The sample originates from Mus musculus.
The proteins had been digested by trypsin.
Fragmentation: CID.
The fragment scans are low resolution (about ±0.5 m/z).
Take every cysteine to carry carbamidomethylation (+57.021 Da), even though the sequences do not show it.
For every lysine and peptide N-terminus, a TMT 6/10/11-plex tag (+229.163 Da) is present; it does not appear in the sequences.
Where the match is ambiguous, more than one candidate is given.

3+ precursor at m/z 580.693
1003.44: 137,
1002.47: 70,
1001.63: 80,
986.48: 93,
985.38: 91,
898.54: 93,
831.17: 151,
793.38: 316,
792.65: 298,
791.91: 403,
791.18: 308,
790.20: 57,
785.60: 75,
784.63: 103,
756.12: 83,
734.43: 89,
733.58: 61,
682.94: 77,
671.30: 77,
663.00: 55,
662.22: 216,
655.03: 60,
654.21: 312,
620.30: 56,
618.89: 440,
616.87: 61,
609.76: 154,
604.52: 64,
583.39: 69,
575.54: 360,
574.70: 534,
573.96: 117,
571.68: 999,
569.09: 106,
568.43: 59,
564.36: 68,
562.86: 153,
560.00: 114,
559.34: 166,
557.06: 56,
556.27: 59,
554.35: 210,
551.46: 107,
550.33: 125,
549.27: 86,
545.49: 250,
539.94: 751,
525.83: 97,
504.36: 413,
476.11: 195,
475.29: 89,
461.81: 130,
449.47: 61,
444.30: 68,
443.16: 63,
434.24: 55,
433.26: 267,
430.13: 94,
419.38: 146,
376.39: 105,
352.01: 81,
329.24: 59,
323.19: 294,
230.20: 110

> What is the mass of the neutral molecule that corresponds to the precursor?
Multiplying (m/z − 1.00728) by 3 gives a neutral mass of 1739.057 Da.

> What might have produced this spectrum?
KYSLQSAAGK 99%

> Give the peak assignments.
376.39 -> y1 | 433.26 -> y2 | 504.36 -> y3 | 662.22 -> y5 | 419.38 -> b3²⁺ | 476.11 -> b4²⁺ | 539.94 -> b5²⁺ | 583.39 -> b6²⁺ | 618.89 -> b7²⁺ | 654.21 -> b8²⁺ | 682.94 -> b9²⁺ | 568.43 -> y9-H2O²⁺ | 733.58 -> b2-NH3 | 559.34 -> a1 | 574.70 -> precursor-H2O³⁺ | 434.24 -> y2 iso1

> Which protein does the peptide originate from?
Sister chromatid cohesion protein PDS5 homolog B (Pds5b, Q4VA53), residues 418 to 427.

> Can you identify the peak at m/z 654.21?
m/z 654.21: b8²⁺, the first 8 residues (KYSLQSAA), charge 2+.